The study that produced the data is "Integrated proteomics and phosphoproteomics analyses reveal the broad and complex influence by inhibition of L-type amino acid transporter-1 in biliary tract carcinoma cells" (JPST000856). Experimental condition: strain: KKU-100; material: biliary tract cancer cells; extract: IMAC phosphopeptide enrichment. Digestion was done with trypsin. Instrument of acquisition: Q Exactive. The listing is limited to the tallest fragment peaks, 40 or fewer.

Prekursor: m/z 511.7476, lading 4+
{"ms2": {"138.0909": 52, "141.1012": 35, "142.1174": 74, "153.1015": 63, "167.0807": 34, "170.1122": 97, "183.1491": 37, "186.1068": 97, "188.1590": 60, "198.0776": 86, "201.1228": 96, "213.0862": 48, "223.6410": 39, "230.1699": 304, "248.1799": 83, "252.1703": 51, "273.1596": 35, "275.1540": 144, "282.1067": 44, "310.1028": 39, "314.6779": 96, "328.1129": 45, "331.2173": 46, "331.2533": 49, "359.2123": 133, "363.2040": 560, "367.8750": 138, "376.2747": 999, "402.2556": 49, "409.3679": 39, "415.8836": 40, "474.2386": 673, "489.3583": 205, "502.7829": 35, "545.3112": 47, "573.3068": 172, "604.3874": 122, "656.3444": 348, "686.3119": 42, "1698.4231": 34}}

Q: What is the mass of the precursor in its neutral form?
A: 2042.961 Da, from (m/z − 1.00728) × 4.

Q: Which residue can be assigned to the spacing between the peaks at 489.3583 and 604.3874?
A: The spacing comes out at 115.0291. That corresponds to aspartate (D), residue mass 115.0269.

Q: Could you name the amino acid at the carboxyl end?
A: Lysine, i.e. K.

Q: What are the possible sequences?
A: (tmt)-EDVT(ph)PPLS(ph)PDDLK(tmt)
Confidence: 0.99
Close rivals: none found

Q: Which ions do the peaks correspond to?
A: 376.2747 = y1 | 489.3583 = y2 | 604.3874 = y3 | 359.2123 = b1 | 474.2386 = b2 | 573.3068 = b3 | 656.3444 = b4-98 | 331.2173 = a1 | 545.3112 = a3 | 213.0862 = internal PD | 328.1129 = internal PDD | 230.1699 = intact tag

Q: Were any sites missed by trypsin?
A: No.

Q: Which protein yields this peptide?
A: Microtubule cross-linking factor 1 (MTCL1, Q9Y4B5), residues 1414 to 1426.

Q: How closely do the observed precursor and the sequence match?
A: Computed m/z 511.7478, giving -0.4 ppm error.

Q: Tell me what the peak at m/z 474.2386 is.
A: Peak m/z 474.2386 -> b2: the first 2 residues (ED), charge 1+.